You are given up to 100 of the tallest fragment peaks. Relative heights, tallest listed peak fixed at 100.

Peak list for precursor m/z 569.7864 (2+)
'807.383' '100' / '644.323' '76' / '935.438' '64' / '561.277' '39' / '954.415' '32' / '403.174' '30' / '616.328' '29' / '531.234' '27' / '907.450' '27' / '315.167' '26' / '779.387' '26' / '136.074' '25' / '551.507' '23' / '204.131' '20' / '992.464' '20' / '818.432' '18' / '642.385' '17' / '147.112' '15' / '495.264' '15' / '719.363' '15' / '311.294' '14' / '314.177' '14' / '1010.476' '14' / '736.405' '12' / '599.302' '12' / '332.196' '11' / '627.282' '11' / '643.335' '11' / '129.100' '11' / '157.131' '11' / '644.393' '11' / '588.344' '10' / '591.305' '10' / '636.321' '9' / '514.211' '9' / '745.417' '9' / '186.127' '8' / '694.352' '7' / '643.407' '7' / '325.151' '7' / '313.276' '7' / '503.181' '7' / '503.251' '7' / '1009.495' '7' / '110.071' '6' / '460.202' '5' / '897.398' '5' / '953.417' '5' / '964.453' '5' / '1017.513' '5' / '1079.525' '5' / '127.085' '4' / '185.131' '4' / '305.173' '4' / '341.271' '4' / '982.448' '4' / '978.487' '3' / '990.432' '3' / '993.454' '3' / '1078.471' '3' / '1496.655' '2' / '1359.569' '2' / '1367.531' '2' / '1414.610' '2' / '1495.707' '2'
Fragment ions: y1 +K = 147.112 | y2 +G = 204.131 | y3 +Q = 332.196 | y4 +Y = 495.264 | y6 +QL = 736.405 | y8 +MD = 982.448 | b3 +RMD = 403.174 | b4 +Q = 531.234 | b5 +L = 644.323 | b6 +Y = 807.383 | b7 +Q = 935.438 | b8 +G = 992.464 | y3-NH3 = 315.167 | y5-NH3 = 591.305 | y6-NH3 = 719.363 | y8-H2O = 964.453 | b4-NH3 = 514.211 | b5-NH3 = 627.282 | a5 = 616.328 | a6 = 779.387 | a7 = 907.450 | p-NH3++ = 561.277 | imm(Y) = 136.074
Proposed sequence: RMDQLYQGK, 99%
PTMs: none; Mass error: -1.6 ppm; Intensity explained: 64%; Measured neutral mass: 1137.558 Da; Order not shown by the fragments: M2-D3

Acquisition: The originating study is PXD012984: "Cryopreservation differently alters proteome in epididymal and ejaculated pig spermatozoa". Taxonomy: Sus scrofa domesticus. The sample: material: spermatozoa. Protein cleavage by trypsin. Tandem mass spectra were obtained on TripleTOF 5600.